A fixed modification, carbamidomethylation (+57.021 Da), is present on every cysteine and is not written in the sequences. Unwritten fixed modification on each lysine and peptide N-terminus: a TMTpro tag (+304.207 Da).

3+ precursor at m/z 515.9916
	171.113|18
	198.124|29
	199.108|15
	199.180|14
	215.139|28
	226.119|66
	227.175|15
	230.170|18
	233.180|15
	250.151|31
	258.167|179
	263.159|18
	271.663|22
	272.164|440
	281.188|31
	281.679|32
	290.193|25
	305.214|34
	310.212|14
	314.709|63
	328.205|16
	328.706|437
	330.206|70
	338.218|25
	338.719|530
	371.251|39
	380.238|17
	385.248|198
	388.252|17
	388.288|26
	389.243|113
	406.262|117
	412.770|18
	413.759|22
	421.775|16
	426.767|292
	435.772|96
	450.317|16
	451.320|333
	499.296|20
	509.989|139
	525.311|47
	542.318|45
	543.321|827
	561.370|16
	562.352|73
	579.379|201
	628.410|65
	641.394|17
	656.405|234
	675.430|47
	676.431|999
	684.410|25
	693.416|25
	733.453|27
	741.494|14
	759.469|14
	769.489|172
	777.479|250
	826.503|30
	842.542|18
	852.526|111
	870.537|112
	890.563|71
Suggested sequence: THILTPQK (secure)
Formula: C58[13C]14H122N14[15N]4O18
Calculated monoisotopic mass: 1544.9536 Da
Mass error: -0.4 ppm
Share of listed intensity explained: 89%
Cleavages seen: 7 of 7
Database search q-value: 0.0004
Protein match: Syntaxin-binding protein 1 (Stxbp1, O08599)
Location: 570-577
Organism: Mus musculus
Termini: one end was not made by the enzyme
Peak assignments: TP-28 internal 171.113, PQ-28 internal 198.124, TP internal 199.108, IL-28 internal 199.180, LT internal 215.139, PQ internal 226.119, IL internal 227.175, b2-18^2+ 263.159, b2^2+ 272.164, y2-17^2+ 281.679, y2^2+ 290.193, cleaved tag 305.214, b3^2+ 328.706, y3-17^2+ 330.206, y3^2+ 338.719, y4-18^2+ 380.238, b4^2+ 385.248, y4^2+ 389.243, b1 406.262, b5-18^2+ 426.767, b5^2+ 435.772, y1 451.320, precursor-18^3+ 509.989, b2-18 525.311, b2 543.321, y2-18 561.370, y2-17 562.352, y2 579.379, a3 628.410, b3 656.405, y3 676.431, a4 741.494, y4-18 759.469, b4 769.489, y4 777.479, a5 842.542, b5-18 852.526, b5 870.537, y5 890.563

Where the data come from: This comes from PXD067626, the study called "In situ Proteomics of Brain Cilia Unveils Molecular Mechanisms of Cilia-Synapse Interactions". Species sampled: Mus musculus. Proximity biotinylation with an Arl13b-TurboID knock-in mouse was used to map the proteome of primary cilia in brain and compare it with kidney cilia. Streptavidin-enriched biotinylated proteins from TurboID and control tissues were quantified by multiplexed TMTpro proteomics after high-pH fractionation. The sample: extract: streptavidin-enriched biotinylated proteins; fraction: fraction 10. Digestion protease: trypsin. How were the ions fragmented? By HCD.